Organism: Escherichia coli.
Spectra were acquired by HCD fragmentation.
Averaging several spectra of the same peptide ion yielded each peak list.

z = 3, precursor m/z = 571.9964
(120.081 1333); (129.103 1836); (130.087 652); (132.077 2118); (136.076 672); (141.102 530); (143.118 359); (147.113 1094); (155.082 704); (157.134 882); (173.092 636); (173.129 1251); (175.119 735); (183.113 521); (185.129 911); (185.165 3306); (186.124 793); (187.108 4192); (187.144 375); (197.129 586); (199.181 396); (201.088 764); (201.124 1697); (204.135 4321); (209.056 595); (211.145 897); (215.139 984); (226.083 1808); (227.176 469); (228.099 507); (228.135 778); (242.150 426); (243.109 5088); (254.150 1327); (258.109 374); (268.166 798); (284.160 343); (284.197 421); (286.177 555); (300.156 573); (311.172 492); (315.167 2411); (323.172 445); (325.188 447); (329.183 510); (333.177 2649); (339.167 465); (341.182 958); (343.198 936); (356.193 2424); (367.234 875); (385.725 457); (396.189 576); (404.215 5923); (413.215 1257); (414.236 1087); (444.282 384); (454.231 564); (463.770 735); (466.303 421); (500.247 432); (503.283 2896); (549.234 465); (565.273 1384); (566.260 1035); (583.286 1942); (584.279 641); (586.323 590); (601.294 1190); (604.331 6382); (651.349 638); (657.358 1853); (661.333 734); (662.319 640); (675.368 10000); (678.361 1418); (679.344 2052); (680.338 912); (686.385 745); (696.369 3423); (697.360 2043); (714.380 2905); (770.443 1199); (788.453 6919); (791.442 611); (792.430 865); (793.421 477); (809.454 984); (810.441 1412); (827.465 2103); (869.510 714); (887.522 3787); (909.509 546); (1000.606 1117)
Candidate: NQLGSTIIVLATVAEGK
Est. probability: 99%
PTMs: none | Chemical formula: C75H132N20O25 | Calculated mass: 1712.9672 Da | Matched intensity: 77% | Backbone bonds with an ion: 15 of 16 | Order not shown by the fragments: N1-Q2
Annotation: [(129.103, "y1-H2O"), (130.087, "y1-NH3"), (147.113, "y1"), (155.082, "AT-H2O internal"), (157.134, "LA-CO internal"), (173.092, "AT internal"), (173.129, "TV-CO internal"), (183.113, "TV-H2O internal"), (185.129, "LA internal"), (186.124, "y2-H2O"), (187.108, "y2-NH3"), (187.144, "TI-CO internal"), (197.129, "TI-H2O internal"), (199.181, "II-CO internal"), (201.088, "AE internal"), (201.124, "TV internal"), (204.135, "y2"), (215.139, "TI internal"), (226.083, "b2-NH3"), (227.176, "II internal"), (242.150, "QL internal"), (243.109, "b2"), (258.109, "AEG internal"), (268.166, "LAT-H2O internal"), (284.197, "VLA internal"), (286.177, "LAT internal"), (300.156, "VAE internal"), (315.167, "y3-H2O"), (329.183, "y7-H2O²⁺"), (333.177, "y3"), (339.167, "b3-NH3"), (343.198, "ATVA internal"), (356.193, "b3"), (385.725, "y8-H2O²⁺"), (396.189, "b4-NH3"), (404.215, "y4"), (413.215, "b4"), (500.247, "b5"), (503.283, "y5"), (583.286, "b6-H2O"), (584.279, "b6-H2O+i"), (586.323, "y6-H2O"), (601.294, "b6"), (604.331, "y6"), (657.358, "y7-H2O"), (675.368, "y7"), (686.385, "a7"), (696.369, "b7-H2O"), (697.360, "b7-NH3"), (714.380, "b7"), (770.443, "y8-H2O"), (788.453, "y8"), (809.454, "b8-H2O"), (810.441, "b8-NH3"), (827.465, "b8"), (869.510, "y9-H2O"), (887.522, "y9"), (909.509, "b9-NH3"), (1000.606, "y10")]